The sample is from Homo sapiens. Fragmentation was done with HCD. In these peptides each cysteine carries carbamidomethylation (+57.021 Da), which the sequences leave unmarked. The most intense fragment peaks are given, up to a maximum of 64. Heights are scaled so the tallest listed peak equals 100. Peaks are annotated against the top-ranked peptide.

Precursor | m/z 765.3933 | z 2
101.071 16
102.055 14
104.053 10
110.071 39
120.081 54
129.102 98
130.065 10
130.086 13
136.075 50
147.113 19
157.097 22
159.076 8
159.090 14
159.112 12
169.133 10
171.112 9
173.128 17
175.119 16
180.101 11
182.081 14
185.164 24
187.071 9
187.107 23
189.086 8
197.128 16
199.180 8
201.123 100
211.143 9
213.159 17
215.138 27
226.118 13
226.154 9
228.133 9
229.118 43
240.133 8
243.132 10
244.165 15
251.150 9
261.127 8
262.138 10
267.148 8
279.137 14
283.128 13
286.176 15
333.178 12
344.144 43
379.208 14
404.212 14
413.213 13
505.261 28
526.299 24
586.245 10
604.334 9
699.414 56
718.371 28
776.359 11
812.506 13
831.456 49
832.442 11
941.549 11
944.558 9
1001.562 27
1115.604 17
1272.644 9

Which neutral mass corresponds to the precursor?
It comes to 1528.772 Da, via (m/z − 1.00728) × 2.

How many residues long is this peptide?
It has 15 residues.

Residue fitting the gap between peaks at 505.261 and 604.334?
The spacing comes out at 99.073. That corresponds to valine (V), residue mass 99.068.

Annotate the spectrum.
| m/z | ion |
|---|---|
| 147.11 | y1 |
| 262.14 | y2 |
| 333.18 | y3 |
| 404.21 | y4 |
| 505.26 | y5 |
| 604.33 | y6 |
| 718.37 | y7 |
| 831.46 | y8 |
| 1001.56 | y10 |
| 1115.60 | y11 |
| 229.12 | b2 |
| 344.14 | b3 |
| 586.25 | b6 |
| 129.10 | y1-H2O |
| 130.09 | y1-NH3 |
| 201.12 | a2 |

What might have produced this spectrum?
DIDANGILNVTAADK
Confidence: 99%

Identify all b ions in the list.
b2, b3 and b6.

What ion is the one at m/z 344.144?
At m/z 344.144 the ion is b3, which denotes the first 3 residues (DID), charge 1+.

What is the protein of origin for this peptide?
Heat shock-related 70 kDa protein 2 (HSPA2, P54652), residues 482 to 496.

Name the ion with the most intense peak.
m/z 201.123 is due to a2, that is, the first 2 residues (DI), charge 1+, minus CO.